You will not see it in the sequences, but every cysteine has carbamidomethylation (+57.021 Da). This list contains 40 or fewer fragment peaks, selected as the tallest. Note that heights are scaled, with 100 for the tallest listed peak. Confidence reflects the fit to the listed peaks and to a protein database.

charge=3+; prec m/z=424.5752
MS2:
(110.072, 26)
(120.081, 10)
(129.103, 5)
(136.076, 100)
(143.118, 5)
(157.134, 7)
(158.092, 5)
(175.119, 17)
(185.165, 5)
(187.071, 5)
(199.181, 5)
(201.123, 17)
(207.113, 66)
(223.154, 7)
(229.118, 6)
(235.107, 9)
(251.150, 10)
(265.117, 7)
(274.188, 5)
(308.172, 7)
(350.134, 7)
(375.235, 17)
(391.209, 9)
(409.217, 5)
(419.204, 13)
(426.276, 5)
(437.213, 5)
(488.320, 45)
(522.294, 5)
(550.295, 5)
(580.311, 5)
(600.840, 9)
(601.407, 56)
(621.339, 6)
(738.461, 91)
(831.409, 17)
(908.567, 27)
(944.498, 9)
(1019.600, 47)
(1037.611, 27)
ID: AYEGLHLLTVR
Match confidence: 99%
Mods: none
Formula: C58H94N16O16
Precursor mass error: +0.3 ppm
Matched intensity: 83%
Backbone bonds with an ion: 10 of 10
Organism: Sordaria macrospora
Observed mass: 1270.704 Da
Ions assigned: 110.072 Imm-H; 136.076 Imm-Y; 158.092 y1-NH3; 175.119 y1; 187.071 int EG; 201.123 int TV; 207.113 a2; 223.154 int LH-CO; 235.107 b2; 251.150 int LH; 274.188 y2; 308.172 int GLH; 350.134 int YEG; 375.235 y3; 426.276 y7^2+; 437.213 int EGLH; 488.320 y4; 600.840 y10^2+; 601.407 y5; 738.461 y6; 908.567 y8; 1019.600 y9-H2O; 1037.611 y9

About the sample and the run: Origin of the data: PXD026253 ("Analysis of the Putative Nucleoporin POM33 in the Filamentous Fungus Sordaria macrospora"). The biological material was derived from Sordaria macrospora. Conditions of this sample: material: mycelium; medium: biomalt maize medium (BMM), liquid; time: 3 days growth; extract: anti-TagRFP-T pulldown, in-gel tryptic digest. The proteins were cleaved with trypsin. The instrument used was Q Exactive HF. The peak lists were processed by MaxQuant, which moves fragments of known charge to their 1+ m/z.